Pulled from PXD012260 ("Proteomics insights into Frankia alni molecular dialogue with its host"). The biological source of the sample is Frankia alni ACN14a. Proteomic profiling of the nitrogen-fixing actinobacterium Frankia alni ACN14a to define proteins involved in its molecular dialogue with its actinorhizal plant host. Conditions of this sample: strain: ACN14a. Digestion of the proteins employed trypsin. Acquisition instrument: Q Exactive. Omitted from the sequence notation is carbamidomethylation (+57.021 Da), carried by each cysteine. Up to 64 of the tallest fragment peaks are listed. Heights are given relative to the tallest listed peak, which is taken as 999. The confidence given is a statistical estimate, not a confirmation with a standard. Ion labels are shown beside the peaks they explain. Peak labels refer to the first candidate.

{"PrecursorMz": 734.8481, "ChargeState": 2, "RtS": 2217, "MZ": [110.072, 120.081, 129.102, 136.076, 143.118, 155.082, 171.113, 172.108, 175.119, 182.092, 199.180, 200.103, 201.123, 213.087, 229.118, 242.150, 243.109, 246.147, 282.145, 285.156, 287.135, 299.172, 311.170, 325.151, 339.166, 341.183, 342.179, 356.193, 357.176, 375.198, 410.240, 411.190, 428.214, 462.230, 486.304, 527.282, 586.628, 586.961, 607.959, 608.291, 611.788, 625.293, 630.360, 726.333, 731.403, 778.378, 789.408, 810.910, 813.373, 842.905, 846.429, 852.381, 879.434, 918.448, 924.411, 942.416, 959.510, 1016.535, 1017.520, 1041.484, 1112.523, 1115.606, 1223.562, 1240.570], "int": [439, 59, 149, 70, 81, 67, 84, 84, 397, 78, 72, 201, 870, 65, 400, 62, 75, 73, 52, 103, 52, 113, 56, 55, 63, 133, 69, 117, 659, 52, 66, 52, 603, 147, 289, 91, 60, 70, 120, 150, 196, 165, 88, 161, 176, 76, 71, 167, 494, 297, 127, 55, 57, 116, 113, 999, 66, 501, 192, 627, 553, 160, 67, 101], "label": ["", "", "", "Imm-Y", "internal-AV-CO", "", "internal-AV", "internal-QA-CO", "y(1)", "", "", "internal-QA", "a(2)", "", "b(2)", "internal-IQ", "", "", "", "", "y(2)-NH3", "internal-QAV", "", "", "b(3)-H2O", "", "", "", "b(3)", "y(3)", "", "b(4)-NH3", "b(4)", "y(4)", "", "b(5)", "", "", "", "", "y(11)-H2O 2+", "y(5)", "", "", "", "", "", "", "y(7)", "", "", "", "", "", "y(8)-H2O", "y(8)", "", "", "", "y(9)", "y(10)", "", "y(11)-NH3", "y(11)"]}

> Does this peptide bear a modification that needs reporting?
Modifications to report: none.

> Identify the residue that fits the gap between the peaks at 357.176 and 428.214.
The gap amounts to 71.038; the matching residue is alanine (A) at residue mass 71.037.

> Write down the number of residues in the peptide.
It contains 13 residues.

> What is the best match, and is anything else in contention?
DIQAVESTYSAER
Conf.: secure

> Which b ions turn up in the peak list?
b2, b3, b4 and b5.